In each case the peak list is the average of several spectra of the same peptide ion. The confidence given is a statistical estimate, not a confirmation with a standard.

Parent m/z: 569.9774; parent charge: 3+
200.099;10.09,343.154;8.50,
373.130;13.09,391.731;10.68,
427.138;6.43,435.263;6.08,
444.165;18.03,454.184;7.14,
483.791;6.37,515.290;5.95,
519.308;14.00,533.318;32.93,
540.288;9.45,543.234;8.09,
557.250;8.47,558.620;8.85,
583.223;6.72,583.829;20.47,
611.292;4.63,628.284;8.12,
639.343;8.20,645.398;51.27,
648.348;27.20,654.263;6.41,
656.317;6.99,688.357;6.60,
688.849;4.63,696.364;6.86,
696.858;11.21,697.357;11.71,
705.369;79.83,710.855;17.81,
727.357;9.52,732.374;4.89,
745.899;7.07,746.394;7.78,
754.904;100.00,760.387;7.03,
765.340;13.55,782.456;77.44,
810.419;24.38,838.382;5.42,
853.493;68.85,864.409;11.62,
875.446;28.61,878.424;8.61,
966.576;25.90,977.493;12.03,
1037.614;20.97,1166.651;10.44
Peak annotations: {"200.099": "b_2", "343.154": "int(VNE)", "373.130": "int(NEE)", "391.731": "y_6++", "435.263": "y_3", "444.165": "int(NEEA)", "483.791": "y_8++", "515.290": "y_4-NH3", "519.308": "y_9++", "583.829": "y_10++", "639.343": "y_11-H2O++", "645.398": "y_5", "648.348": "y_11++", "654.263": "b_6-NH3", "696.364": "y_12-H2O++", "696.858": "y_12-NH3++", "697.357": "y_12-NH3++ iso1", "705.369": "y_12++", "745.899": "y_13-H2O++", "746.394": "y_13-NH3++", "754.904": "y_13++", "782.456": "y_6", "810.419": "y_14-NH3++", "838.382": "b_8-NH3", "853.493": "y_7", "966.576": "y_8", "1037.614": "y_9", "1166.651": "y_10"}
Possible peptides:
1) AQVNEEALAHLPLFR (confident, 99%)
Elemental formula: C77H122N22O22
Theoretical neutral mass: 1706.9104 Da
Bonds covered: 10 of 14
Stretches of unproven order: A1-Q2, L11-P12, L13-R15

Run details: Biological source: Zea mays. Fragmentation mode: CID.